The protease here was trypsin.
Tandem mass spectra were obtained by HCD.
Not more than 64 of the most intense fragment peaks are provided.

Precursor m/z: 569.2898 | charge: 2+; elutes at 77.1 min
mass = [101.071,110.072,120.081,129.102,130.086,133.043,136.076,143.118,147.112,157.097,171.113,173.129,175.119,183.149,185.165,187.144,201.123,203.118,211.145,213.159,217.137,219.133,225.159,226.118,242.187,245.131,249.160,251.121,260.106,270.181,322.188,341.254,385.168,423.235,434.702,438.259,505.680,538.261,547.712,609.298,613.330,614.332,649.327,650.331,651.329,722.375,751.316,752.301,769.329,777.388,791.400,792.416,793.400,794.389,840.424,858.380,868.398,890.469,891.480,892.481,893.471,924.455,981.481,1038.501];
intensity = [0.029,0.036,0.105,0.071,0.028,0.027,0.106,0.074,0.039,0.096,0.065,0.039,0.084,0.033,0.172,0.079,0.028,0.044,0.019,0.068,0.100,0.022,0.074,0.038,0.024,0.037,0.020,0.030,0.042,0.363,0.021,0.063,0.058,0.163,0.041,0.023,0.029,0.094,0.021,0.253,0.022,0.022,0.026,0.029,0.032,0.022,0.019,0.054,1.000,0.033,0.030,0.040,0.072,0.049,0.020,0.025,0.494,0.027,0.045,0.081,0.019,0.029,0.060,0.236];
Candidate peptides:
1. VGLVC[+57.0215]ADTFR: confident, 99%
Modifications: carbamidomethylation on C5; Elemental formula: C49H80N14O15S; Share of listed intensity explained: 70%; Bonds covered: 9 of 9; Observed mass: 1136.565 Da; Residues the ladder does not order: none
Assigned peaks: 175.119 -> y1, 322.188 -> y2, 423.235 -> y3, 538.261 -> y4, 609.298 -> y5, 769.329 -> y6, 385.168 -> y6++, 868.398 -> y7, 434.702 -> y7++, 981.481 -> y8, 1038.501 -> y9, 157.097 -> b2, 270.181 -> b3, 751.316 -> y6-H2O, 752.301 -> y6-NH3, 129.102 -> a2, 242.187 -> a3, 143.118 -> int(GL-CO), 171.113 -> int(GL), 185.165 -> int(LV-CO), 213.159 -> int(LV), 260.106 -> int(VC[+57.0215]), 120.081 -> Imm-F, 133.043 -> Imm-C(cam)